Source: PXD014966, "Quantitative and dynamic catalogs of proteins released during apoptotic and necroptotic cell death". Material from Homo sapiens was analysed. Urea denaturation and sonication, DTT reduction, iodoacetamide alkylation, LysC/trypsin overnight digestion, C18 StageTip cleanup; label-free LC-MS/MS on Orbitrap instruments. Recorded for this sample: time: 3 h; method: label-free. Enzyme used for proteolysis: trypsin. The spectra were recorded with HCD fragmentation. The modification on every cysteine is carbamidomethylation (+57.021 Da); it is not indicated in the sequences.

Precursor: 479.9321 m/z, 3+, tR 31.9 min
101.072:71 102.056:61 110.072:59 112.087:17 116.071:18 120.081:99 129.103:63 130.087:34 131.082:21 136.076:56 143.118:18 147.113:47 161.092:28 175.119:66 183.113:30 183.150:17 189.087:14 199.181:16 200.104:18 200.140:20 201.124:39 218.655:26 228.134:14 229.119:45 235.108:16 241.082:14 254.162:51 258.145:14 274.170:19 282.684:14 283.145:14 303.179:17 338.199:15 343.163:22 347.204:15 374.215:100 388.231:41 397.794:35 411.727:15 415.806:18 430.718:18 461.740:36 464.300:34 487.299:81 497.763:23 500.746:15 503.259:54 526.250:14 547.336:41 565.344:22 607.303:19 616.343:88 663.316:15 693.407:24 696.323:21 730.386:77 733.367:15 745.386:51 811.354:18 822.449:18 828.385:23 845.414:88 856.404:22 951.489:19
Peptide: PRPLTQEEIAQR
How sure: 99%
PTMs: none
Theoretical neutral mass: 1436.7736 Da
Bonds covered: 9 of 11
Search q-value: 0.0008
Protein match: Elongation factor-like GTPase 1 (EFL1, Q7Z2Z2)
Residues: 430-441
Interpreted peaks: 101.072 -> imm. Q, 102.056 -> imm. E, 112.087 -> imm. R-NH3, 175.119 -> y1+, 254.162 -> b2+, 274.170 -> b5-H2O++, 303.179 -> y2+, 338.199 -> b6-H2O++, 347.204 -> b6++, 374.215 -> y3+, 411.727 -> b7++, 464.300 -> b4+, 487.299 -> y4+, 547.336 -> b5-H2O+, 565.344 -> b5+, 616.343 -> y5+, 693.407 -> b6+, 745.386 -> y6+, 822.449 -> b7+, 951.489 -> b8+